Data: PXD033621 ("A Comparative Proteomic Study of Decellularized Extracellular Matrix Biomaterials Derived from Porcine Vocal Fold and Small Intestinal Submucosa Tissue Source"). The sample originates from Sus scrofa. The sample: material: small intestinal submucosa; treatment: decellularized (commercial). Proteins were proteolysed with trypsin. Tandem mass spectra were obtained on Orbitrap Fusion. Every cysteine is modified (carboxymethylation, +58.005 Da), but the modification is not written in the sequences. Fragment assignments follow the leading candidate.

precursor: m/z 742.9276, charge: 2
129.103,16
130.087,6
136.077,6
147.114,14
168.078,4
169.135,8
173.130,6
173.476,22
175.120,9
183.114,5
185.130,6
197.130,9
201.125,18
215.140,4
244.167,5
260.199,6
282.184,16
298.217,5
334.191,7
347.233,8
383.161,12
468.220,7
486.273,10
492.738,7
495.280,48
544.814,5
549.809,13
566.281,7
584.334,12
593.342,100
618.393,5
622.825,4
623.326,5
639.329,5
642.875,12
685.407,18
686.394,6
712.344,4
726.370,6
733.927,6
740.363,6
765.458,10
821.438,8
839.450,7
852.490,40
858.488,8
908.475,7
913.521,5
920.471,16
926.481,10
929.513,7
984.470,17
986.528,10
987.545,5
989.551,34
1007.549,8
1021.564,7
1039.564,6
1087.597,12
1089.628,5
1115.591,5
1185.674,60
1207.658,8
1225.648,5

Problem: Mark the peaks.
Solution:
129.103 y1-H2O
130.087 y1-NH3
147.114 y1
169.135 int VP-CO
173.130 a2
183.114 b2-H2O
197.130 int VP
201.125 b2
260.199 y2
282.184 b3-H2O
334.191 int PVH
347.233 y3
486.273 y9-H2O(2+)
495.280 y9(2+)
544.814 y10(2+)
584.334 y11-H2O(2+)
593.342 y11(2+)
618.393 y6
639.329 int PVHSFA
642.875 y12(2+)
686.394 y13(2+)
733.927 p-H2O(2+)
765.458 y7
852.490 y8
989.551 y9
1007.549 b10-H2O
1185.674 y11
1207.658 b12-H2O

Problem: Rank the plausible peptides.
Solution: ISVPVHSFASLSIK
Estimated confidence: confident, 99%
Not ruled out: none close

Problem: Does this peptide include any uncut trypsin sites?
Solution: Missed sites: 0.

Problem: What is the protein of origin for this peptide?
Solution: Peripherin (PRPH, A0A8D0V205), residues 406 to 419 (not unique: other genes encoding it, 4).

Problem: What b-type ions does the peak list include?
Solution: b2.